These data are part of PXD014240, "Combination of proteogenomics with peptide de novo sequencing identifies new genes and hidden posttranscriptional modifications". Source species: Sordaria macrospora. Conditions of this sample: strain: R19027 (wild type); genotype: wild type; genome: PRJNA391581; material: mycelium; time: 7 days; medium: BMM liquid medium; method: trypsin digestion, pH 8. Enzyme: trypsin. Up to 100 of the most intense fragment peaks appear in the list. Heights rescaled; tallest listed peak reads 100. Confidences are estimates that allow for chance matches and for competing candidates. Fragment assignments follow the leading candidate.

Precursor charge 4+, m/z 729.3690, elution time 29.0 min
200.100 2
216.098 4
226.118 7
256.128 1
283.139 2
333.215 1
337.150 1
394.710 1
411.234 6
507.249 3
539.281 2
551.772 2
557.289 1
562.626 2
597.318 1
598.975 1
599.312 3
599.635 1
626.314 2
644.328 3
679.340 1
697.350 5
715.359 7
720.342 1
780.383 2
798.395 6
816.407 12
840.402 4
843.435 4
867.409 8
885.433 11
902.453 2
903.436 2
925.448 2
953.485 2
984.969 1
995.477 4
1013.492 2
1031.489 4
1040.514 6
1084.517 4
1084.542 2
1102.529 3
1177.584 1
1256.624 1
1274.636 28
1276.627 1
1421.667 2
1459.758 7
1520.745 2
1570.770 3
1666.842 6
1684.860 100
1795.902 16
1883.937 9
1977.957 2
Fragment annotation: {"y15": 1684.860, "y11": 1274.636, "y16-NH3": 1795.902, "b9": 816.407, "b10-H2O": 885.433, "y17": 1883.937, "y13": 1459.758, "internal QP": 226.118, "b8": 715.359, "internal PQGK": 411.234, "y15-H2O": 1666.842, "b9-H2O": 798.395, "y9": 1040.514, "b8-H2O": 697.350, "b11": 1031.489, "y7": 840.402, "internal SQ": 216.098, "b12-H2O": 1084.517, "b12": 1102.529, "y14-NH3": 1570.770, "b7": 644.328, "internal QA": 200.100, "b6-H2O": 539.281, "b10": 903.436, "b7-H2O": 626.314, "internal PQG": 283.139, "y8": 953.485, "b11-H2O": 1013.492, "y3": 333.215, "b6": 557.289, "b3": 256.128, "y10": 1177.584, "y5": 597.318, "y11-H2O": 1256.624}
ID: TPGTSLSATSQAQPQGKPHSINEYTSVK
Assignment confidence: firm, 98%
Modifications: none
Theoretical neutral mass: 2913.4468 Da
Bonds covered: 17 of 27
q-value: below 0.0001
Source protein: AB hydrolase-1 domain-containing protein (SMACR_02069, A0A8S8ZSD8)
Location: 5-32
Taxon: Sordaria macrospora